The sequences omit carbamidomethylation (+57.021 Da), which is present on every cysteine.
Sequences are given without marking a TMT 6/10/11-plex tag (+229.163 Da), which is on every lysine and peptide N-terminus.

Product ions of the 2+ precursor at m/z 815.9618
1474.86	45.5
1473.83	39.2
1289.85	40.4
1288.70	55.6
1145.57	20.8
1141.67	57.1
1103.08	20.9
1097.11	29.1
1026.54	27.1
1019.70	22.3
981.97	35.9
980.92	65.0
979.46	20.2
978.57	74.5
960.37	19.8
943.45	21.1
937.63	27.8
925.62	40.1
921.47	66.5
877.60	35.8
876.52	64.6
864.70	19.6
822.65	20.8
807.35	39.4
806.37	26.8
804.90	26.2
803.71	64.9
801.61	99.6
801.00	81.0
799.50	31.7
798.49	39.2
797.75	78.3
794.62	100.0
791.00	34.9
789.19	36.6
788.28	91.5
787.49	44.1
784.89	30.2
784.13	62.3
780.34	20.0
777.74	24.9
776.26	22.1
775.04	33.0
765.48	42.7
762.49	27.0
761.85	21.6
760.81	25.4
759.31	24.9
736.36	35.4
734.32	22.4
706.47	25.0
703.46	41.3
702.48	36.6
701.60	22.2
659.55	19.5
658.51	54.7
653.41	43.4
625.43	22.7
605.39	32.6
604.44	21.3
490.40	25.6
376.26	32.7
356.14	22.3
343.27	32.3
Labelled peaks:
m/z 376.26: y1
m/z 605.39: y4
m/z 706.47: y5
m/z 921.47: y7
m/z 978.57: y8
m/z 1141.67: y9
m/z 1288.70: y10
m/z 343.27: b1
m/z 490.40: b2
m/z 653.41: b3
m/z 925.62: b6
m/z 1026.54: b7
m/z 625.43: a3
m/z 807.35: precursor-H2O++
m/z 979.46: y8 M+1
m/z 1289.85: y10 M+1
Interpretation: IFYGSQTGTAK - 0.99
Modifications: only the fixed ones; Chemical formula: C69[13C]8H121N15[15N]2O21; Calculated monoisotopic mass: 1629.9132 Da; Explained intensity: 26%; Backbone bonds with an ion: 7 of 10; From protein: S-adenosyl-L-methionine-dependent tRNA 4-demethylwyosine synthase TYW1 (TYW1, Q9NV66); Protein positions: 81-91; Stretches of unproven order: S5-Q6, G8-A10

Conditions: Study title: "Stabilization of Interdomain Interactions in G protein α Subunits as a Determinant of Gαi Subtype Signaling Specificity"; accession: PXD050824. Biological source: Homo sapiens. Enzymatic digestion was performed using trypsin. Fragment spectra were generated by CID and measured on Orbitrap Fusion. Fragment m/z values are accurate only to about 0.5.